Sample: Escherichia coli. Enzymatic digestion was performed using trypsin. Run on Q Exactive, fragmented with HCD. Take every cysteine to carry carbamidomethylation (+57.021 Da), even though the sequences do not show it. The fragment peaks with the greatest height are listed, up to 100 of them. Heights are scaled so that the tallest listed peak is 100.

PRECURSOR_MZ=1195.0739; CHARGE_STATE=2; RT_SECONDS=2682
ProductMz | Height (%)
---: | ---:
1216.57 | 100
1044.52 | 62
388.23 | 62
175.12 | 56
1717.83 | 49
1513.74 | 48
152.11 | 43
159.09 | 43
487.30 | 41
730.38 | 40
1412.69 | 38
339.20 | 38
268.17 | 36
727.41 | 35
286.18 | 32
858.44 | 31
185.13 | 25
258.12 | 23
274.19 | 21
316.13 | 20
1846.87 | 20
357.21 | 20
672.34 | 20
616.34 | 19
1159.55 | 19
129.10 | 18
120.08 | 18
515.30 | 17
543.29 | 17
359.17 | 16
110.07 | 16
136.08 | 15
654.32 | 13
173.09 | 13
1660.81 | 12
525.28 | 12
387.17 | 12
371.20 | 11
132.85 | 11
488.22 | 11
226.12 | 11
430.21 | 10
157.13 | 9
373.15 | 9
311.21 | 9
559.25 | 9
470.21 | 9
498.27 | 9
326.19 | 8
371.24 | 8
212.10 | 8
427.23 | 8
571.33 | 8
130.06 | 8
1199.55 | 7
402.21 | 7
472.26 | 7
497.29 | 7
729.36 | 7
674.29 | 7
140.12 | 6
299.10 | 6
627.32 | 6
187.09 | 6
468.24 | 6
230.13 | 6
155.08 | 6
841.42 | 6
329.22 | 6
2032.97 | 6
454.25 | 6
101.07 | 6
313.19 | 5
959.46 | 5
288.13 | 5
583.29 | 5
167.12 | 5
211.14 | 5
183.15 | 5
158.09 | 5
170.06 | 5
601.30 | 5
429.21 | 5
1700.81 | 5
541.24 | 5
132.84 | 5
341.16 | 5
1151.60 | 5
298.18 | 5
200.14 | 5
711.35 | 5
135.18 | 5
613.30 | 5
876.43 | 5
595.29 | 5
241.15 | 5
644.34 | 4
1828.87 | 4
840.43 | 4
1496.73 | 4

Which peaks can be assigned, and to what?
imm Q: 101.07
imm F: 120.08
internal-AT-H2O: 155.08
a2: 157.13
y1-NH3: 158.09
imm W: 159.09
b2-H2O: 167.12
internal-AT: 173.09
y1: 175.12
b2: 185.13
internal-AW-CO: 230.13
internal-AW: 258.12
b3-H2O: 268.17
y2: 274.19
b3: 286.18
internal-WE-CO: 288.13
internal-TK[Crotonyl]: 298.18
internal-VNV: 313.19
internal-WE: 316.13
a4: 329.22
b4-H2O: 339.20
internal-TAW-H2O: 341.16
b4: 357.21
internal-TAW: 359.17
y3-NH3: 371.20
internal-WEG: 373.15
internal-AWE: 387.17
y3: 388.23
internal-ATAW: 430.21
y4: 487.30
internal-TAWE: 488.22
a5: 515.30
b5-H2O: 525.28
b5: 543.29
y5: 616.34
a6: 644.34
b6-H2O: 654.32
b6: 672.34
b7-H2O: 711.35
b7: 729.36
y6: 730.38
y7-H2O: 840.43
y7-NH3: 841.42
y7: 858.44
b8: 876.43
b9-H2O: 959.46
y8: 1044.52
y9: 1159.55
y10-NH3: 1199.55
y10: 1216.57
y11: 1412.69
y12: 1513.74
y13: 1660.81
y14-NH3: 1700.81
y14: 1717.83
y15-H2O: 1828.87
y15: 1846.87

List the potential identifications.
  LATAWEGFTK[Crotonyl]GDWQNEVNVR: 90%